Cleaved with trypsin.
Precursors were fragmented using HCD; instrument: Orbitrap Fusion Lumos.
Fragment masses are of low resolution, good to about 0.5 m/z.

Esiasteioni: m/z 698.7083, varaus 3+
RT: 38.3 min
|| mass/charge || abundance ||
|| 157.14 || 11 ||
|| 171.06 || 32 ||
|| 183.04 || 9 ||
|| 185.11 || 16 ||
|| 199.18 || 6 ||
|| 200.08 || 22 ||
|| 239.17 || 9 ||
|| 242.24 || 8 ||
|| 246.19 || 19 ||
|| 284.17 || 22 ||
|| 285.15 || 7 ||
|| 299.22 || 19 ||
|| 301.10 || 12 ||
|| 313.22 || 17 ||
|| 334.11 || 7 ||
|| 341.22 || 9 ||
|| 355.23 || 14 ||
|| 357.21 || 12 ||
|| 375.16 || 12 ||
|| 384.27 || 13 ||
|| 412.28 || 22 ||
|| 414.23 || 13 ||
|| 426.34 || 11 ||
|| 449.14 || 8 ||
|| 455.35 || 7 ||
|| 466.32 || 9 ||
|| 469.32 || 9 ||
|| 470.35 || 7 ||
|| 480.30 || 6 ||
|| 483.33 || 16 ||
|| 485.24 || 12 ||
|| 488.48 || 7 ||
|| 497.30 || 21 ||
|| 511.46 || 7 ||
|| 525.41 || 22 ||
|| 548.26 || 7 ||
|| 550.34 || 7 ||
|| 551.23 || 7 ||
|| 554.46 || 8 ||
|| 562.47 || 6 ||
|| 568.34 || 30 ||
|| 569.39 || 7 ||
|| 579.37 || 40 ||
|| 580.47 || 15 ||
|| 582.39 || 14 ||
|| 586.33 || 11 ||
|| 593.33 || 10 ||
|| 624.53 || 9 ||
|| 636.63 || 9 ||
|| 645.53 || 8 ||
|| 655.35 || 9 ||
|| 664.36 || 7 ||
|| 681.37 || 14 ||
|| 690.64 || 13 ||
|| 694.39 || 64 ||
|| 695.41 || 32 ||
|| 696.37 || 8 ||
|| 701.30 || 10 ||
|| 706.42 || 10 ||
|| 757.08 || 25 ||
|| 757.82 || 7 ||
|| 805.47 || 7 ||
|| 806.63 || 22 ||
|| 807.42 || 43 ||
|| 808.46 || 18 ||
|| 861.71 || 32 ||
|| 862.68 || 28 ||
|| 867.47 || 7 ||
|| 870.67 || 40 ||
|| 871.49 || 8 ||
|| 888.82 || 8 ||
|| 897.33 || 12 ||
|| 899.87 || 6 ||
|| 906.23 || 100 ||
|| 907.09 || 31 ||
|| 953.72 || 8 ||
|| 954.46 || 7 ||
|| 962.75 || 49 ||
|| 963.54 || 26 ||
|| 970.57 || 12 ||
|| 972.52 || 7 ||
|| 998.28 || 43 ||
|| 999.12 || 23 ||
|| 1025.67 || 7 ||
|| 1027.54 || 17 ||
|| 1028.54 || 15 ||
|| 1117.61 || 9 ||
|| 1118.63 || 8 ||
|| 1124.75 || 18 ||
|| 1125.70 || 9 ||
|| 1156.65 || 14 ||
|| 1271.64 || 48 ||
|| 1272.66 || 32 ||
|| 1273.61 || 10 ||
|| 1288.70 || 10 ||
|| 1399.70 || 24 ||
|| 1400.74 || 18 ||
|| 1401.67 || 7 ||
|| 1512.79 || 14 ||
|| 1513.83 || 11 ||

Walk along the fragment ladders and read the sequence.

The 3+ precursor at m/z 698.7083 corresponds to a neutral mass of 2093.103 Da.

Beginning at water plus a proton (19.018), read the y ions from the C-terminus:
y2 246.19: +227.17 = a gap, perhaps A + R, or K/Q + V, or L/I + N
y3 375.16: +128.97 = E
y5 579.37: +204.21 = a gap, perhaps C + T, or F + G, or G + M(+15.99)
y6 694.39: +115.02 = D
y7 807.42: +113.03 = L/I
y8 970.57: +163.15 = Y
y9 1027.54: +56.97 = G
y10 1156.65: +129.11 = E
y11 1271.64: +114.99 = D
y12 1399.70: +128.06 = K/Q
y13 1512.79: +113.09 = L/I
Going from the last y ion to the whole peptide (MH+): 581.32 = residues not identified by this step

Starting from a proton (1.007), the b series reads from the N-terminus:
b2 171.06: +170.05 = a gap, perhaps A + V, or G + L/I
b3 284.17: +113.11 = L/I
b4 355.23: +71.06 = A
b5 483.33: +128.10 = K/Q
b6 582.39: +99.06 = V
b(n) 1124.75: +542.36 = residues not identified by this step

Result: [170.05 Da]LA(K/Q)VL(K/Q)DEGYLD[204.21 Da]E[227.17 Da], incomplete where a mass is shown. Leu and Ile weigh the same, so both are written L.

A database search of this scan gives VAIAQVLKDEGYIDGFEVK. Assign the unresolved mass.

VA accounts for the 170.05 gap (calc. 170.106).
GF accounts for the 204.21 gap (calc. 204.090).
VK accounts for the 227.17 gap (calc. 227.163).
Whole peptide: calculated 2093.104 Da, measured 2093.103.

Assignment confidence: very high
What each peak is: y2 = 246.19 | y3 = 375.16 | y5 = 579.37 | y6 = 694.39 | y7 = 807.42 | y8 = 970.57 | y9 = 1027.54 | y10 = 1156.65 | y11 = 1271.64 | y12 = 1399.70 | y13 = 1512.79 | y13++ = 757.08 | y14++ = 806.63 | y15++ = 870.67 | y16++ = 906.23 | y17++ = 962.75 | y18++ = 998.28 | b2 = 171.06 | b3 = 284.17 | b4 = 355.23 | b5 = 483.33 | b5++ = 242.24 | b6 = 582.39 | b8++ = 412.28 | b11 = 1124.75 | y3-H2O = 357.21 | b5-NH3 = 466.32 | b8-H2O = 805.47 | b10-H2O++ = 525.41 | a5 = 455.35 | y5 isotope = 580.47 | y7 isotope = 808.46 | b11 isotope = 1125.70 | y11 isotope = 1272.66 | y13 isotope = 1513.83